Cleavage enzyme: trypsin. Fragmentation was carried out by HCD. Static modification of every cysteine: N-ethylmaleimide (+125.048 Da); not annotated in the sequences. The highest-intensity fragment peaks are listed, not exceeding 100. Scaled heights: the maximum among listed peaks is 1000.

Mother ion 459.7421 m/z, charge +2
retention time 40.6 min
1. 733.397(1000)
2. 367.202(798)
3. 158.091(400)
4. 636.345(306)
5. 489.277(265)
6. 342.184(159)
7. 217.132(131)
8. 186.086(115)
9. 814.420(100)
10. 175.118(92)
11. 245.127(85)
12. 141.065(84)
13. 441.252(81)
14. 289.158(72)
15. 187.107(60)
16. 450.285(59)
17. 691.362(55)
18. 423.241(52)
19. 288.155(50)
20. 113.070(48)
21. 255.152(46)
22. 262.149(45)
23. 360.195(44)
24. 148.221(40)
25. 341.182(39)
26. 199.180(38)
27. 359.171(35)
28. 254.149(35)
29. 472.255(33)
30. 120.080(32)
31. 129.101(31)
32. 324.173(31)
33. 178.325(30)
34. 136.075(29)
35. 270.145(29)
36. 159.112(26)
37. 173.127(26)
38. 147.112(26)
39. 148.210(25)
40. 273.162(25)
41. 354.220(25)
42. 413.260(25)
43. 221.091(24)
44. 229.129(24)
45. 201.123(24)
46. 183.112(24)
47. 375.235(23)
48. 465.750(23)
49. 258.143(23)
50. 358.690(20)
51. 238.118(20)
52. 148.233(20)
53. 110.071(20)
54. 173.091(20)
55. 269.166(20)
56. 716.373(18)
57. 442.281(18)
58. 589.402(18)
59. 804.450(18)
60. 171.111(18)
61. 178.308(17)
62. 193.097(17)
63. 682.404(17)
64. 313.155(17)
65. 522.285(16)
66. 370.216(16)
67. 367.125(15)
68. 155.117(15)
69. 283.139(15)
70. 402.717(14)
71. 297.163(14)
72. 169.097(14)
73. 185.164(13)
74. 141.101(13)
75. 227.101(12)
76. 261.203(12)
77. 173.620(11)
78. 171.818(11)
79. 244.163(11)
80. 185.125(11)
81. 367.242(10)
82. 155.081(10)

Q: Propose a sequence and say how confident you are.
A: NAPFNISR [high]

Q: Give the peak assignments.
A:
120.080,Imm-F
141.101,internal-AP-CO
158.091,a2
169.097,internal-AP
173.127,internal-IS-CO
175.118,y1
183.112,internal-IS-H2O
186.086,b2
201.123,internal-IS
245.127,y2-NH3
262.149,y2
283.139,b3
358.690,y6-NH3++
359.171,internal-PFN
367.202,y6++
375.235,y3
402.717,y7++
472.255,y4-NH3
489.277,y4
636.345,y5
716.373,y6-NH3
733.397,y6

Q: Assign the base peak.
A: m/z 733.397 is labelled y6, which refers to the last 6 residues (PFNISR), charge 1+.

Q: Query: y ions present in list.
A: y1, y2, y3, y4, y5, y6 and y7.